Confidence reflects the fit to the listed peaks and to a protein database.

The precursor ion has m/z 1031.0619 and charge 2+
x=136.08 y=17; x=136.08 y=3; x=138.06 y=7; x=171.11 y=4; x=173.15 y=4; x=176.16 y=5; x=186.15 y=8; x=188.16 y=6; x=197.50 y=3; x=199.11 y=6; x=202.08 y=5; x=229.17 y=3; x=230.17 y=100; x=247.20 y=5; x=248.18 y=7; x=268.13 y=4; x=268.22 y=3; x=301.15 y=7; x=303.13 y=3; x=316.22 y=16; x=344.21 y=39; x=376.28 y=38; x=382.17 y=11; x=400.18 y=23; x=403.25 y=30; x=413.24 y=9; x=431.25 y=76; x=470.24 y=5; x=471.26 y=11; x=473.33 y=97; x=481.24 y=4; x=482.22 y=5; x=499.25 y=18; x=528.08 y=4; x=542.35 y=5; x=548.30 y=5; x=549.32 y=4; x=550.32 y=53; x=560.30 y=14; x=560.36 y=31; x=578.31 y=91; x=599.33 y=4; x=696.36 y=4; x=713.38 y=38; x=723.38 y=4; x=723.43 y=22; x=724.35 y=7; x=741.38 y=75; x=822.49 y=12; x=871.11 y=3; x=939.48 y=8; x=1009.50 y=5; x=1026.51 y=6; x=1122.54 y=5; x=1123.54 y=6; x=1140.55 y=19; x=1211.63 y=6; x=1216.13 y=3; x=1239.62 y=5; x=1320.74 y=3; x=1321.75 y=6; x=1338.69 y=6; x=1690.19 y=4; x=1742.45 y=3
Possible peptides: {"[TMT6plex]-NSFYPTSNVVYSPK[TMT6plex]": "high, 99%"}
Calculated monoisotopic mass: 2060.0984 Da | Precursor mass error: +5.2 ppm | Share of listed intensity explained: 86% | Cleavages seen: 12 of 13 | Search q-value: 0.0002 | Protein match: Keratin-associated protein 15-1 (Krtap15-1, Q9QZU5) | Location: 27-40 | Observed mass: 2060.109 Da
Annotated peaks: imm. Y 136.08 | int PT-CO 171.11 | int PT 199.11 | int SN 202.08 | intact tag 230.17 | int SNV 301.15 | int TSN 303.13 | a1+ 316.22 | b1+ 344.21 | y1+ 376.28 | int PTSN 400.18 | a2+ 403.25 | b2-H2O+ 413.24 | b2+ 431.25 | y2+ 473.33 | int PTSNV 499.25 | y3-H2O+ 542.35 | a3+ 550.32 | b3-H2O+ 560.30 | y3+ 560.36 | b3+ 578.31 | a4+ 713.38 | y4+ 723.43 | b4-NH3+ 724.35 | b4+ 741.38 | y5+ 822.49 | b6+ 939.48 | b7+ 1026.51 | b8-H2O+ 1122.54 | b8-NH3+ 1123.54 | b8+ 1140.55 | a9+ 1211.63 | b9+ 1239.62 | y10+ 1320.74 | b10+ 1338.69

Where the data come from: Material from Mus musculus was analysed. Peptides were generated by digestion with trypsin. The data come from Orbitrap Fusion Lumos.